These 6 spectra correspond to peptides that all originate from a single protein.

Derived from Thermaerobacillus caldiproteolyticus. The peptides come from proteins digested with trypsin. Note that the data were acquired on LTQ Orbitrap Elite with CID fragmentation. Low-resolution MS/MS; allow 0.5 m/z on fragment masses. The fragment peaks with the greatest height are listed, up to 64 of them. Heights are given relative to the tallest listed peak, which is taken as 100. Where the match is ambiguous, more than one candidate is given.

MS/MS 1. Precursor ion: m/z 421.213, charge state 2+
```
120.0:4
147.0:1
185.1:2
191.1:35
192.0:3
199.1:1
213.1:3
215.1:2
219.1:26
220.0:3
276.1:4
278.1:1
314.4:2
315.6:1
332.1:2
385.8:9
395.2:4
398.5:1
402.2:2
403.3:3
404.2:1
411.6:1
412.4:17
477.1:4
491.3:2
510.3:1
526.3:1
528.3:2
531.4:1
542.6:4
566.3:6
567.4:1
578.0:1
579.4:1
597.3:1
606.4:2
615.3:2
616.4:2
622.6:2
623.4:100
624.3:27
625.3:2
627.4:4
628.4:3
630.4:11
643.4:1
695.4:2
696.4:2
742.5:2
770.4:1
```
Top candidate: AFGFSGQK
Confidence in the match: secure
Competing matches: none in contention
Peak assignments:
y6+ 623.4
a2+ 191.1
y6+ iso1 624.3
b2+ 219.1
p-H2O++ 412.4
y7++ 385.8
y5+ 566.3
immonium F 120.0
b3+ 276.1
a4+ 395.2
y5+ iso1 567.4

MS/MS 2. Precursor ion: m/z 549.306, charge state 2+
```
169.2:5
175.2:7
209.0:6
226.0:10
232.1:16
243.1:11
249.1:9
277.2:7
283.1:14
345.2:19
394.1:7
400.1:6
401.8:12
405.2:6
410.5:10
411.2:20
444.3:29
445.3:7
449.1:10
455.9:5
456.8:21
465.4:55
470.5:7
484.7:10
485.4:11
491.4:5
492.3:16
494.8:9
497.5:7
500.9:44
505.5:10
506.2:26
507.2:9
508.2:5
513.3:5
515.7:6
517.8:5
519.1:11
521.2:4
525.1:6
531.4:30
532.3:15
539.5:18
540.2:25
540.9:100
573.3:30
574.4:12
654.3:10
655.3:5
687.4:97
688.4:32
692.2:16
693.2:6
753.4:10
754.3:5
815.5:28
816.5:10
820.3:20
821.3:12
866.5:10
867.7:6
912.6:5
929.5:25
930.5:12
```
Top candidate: PANKNEVIGR
Confidence in the match: secure
Competing matches: none in contention
Peak assignments:
y6+ 687.4
y8++ 465.4
y9++ 500.9
y6+ iso1 688.4
y5+ 573.3
y4+ 444.3
y7+ 815.5
y8+ 929.5
p-H2O++ 540.2
b4+ 411.2
y3+ 345.2
y2+ 232.1
b3+ 283.1
y5+ iso1 574.4
y8+ iso1 930.5
b8+ 866.5
b7+ 753.4
y7+ iso1 816.5
b6+ 654.3
b4-NH3+ 394.1
y1+ 175.2
y4+ iso1 445.3
b6+ iso1 655.3
b7+ iso1 754.3
b2+ 169.2

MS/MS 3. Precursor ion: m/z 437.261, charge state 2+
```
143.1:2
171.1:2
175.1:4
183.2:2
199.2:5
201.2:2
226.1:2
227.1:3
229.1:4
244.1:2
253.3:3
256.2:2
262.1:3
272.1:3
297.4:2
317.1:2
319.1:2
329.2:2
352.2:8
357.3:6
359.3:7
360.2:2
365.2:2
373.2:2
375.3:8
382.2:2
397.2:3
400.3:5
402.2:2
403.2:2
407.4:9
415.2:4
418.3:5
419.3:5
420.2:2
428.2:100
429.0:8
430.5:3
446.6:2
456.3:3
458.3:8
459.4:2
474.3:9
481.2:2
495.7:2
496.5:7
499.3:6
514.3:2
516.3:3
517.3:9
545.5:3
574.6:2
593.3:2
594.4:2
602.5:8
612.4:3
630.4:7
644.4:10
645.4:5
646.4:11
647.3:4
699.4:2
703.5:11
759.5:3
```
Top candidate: GLTGAVISR
Confidence in the match: secure
Competing matches: none in contention
Peak assignments:
p-H2O++ 428.2
y7+ 703.5
y4+ 474.3
y3+ 375.3
y6+ 602.5
y3-H2O+ 357.3
b6+ 499.3
b5+ 400.3
y1+ 175.1
b7+ 612.4
y5+ 545.5
b3+ 272.1
y4-H2O+ 456.3
y2+ 262.1
b4+ 329.2
b2+ 171.1
b8+ 699.4

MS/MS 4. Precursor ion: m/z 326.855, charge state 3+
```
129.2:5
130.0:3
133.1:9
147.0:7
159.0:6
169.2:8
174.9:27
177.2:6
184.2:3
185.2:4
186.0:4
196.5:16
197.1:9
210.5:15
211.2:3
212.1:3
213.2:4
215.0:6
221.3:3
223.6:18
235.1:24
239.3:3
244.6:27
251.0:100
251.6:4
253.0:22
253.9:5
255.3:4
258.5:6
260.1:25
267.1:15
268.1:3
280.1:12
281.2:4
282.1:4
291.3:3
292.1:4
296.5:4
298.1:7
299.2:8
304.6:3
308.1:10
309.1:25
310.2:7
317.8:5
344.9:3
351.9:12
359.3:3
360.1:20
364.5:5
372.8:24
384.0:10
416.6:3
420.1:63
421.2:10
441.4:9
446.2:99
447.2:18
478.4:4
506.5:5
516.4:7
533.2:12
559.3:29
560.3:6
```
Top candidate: HPGQIWLK
Confidence in the match: secure
Competing matches: none in contention
Peak assignments:
y3+ 446.2
b4+ 420.1
y4+ 559.3
y2+ 260.1
y6++ 372.8
b2+ 235.1
b6++ 360.1
y3+ iso1 447.2
y3++ 223.6
b4++ 210.5
b5++ 267.1
b5+ 533.2
y4++ 280.1
immonium W 159.0
y4+ iso1 560.3
b3+ 292.1

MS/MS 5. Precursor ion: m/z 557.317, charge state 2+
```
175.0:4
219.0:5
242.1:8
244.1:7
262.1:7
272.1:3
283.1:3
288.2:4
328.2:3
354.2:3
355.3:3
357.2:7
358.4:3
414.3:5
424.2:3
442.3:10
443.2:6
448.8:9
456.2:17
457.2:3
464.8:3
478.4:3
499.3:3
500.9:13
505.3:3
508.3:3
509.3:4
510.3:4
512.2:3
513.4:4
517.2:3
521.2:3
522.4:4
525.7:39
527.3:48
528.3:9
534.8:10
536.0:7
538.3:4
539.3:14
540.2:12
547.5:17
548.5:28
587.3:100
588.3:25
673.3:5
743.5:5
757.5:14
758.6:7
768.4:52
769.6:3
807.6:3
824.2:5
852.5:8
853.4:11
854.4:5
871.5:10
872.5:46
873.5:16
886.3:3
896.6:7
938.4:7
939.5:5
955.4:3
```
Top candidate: LKDGIPVESR
Confidence in the match: secure
Competing matches: none in contention
Peak assignments:
y5+ 587.3
b5+ 527.3
y8+ 872.5
p-H2O++ 548.5
y5+ iso1 588.3
y8+ iso1 873.5
y7+ 757.5
y9++ 500.9
b5+ iso1 528.3
b2+ 242.1
b8+ 852.5
b3+ 357.2
y2-H2O+ 244.1
y7+ iso1 758.6
y2+ 262.1
b4+ 414.3
b5-H2O+ 509.3
a5+ 499.3

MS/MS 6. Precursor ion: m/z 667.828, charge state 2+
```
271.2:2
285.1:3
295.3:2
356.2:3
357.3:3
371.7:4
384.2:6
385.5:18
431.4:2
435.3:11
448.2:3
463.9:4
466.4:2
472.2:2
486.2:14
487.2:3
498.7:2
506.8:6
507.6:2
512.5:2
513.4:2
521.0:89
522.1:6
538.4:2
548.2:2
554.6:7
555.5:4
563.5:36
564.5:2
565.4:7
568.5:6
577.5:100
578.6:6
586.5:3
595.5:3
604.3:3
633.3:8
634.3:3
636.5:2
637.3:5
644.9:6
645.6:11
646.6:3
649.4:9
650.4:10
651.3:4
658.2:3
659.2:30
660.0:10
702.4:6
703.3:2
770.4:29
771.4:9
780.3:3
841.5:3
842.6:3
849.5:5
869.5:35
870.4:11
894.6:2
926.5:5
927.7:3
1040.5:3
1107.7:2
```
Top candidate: AREEFHVGNLY
Confidence in the match: secure
Competing matches: none in contention
Peak assignments:
b10++ 577.5
b9++ 521.0
b7+ 869.5
p-H2O++ 659.2
b6+ 770.4
b4+ 486.2
b7++ 435.3
b7+ iso1 870.4
b6+ iso1 771.4
b5+ 633.3
y5+ 565.4
y6+ 702.4
y7+ 849.5
b8+ 926.5
b5+ iso1 634.3
b4+ iso1 487.2
b3+ 357.3
b9+ 1040.5
y4+ 466.4
y2+ 295.3
y6+ iso1 703.3

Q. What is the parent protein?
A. 1-pyrroline-5-carboxylate dehydrogenase (rocA, A0A7V9ZA40).

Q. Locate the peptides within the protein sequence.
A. PANKNEVIGR (57-66), LKDGIPVESR (151-160), HPGQIWLK (274-281), AFGFSGQK (312-319), GLTGAVISR (443-451), AREEFHVGNLY (459-469).

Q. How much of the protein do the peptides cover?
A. The protein has 515 residues and they cover 56 of them (11%).